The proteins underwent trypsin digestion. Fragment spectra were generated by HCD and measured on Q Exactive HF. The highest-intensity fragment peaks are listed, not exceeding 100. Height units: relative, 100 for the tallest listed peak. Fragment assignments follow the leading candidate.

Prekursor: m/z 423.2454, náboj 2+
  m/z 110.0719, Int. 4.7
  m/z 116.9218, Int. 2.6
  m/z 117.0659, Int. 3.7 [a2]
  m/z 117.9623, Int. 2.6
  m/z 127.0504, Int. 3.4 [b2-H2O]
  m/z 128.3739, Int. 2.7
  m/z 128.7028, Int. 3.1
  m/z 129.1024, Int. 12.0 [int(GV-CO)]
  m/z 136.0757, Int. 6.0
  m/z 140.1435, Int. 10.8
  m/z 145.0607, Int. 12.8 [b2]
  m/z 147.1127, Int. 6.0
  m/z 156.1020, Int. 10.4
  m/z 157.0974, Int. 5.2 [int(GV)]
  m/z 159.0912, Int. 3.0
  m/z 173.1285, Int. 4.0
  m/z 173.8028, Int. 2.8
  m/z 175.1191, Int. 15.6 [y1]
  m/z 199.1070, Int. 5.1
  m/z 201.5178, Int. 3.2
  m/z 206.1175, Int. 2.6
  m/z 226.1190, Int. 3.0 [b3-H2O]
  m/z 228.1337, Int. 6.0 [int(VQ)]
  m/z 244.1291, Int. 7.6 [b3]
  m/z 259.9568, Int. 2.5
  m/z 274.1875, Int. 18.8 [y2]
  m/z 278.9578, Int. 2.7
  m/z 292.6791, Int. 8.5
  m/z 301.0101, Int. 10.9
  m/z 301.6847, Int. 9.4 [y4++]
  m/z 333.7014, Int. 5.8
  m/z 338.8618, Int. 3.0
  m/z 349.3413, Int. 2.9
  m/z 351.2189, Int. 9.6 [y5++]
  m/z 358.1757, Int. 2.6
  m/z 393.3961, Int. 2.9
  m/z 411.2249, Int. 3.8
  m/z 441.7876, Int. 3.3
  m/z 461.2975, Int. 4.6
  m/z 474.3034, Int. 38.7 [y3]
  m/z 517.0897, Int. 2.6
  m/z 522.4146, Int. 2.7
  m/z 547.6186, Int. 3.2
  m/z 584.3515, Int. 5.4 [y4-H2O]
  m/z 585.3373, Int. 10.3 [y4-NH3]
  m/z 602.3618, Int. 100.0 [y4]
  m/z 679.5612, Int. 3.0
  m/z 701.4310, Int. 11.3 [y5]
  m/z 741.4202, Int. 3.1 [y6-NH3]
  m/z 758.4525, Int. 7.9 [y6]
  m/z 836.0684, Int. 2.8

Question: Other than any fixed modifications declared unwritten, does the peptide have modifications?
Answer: Yes, record lactylation on K5.

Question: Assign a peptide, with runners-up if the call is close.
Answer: SGVQK[+72.0211]VR (90%)

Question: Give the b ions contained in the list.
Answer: b2 and b3.

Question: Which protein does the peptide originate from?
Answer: Calcium-transporting ATPase (LOC113212421, A0A6J1T0Z0, Frankliniella occidentalis), residues 135 to 141 (shared; other genes: 1).

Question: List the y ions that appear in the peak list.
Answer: y1, y2, y3, y4, y5 and y6.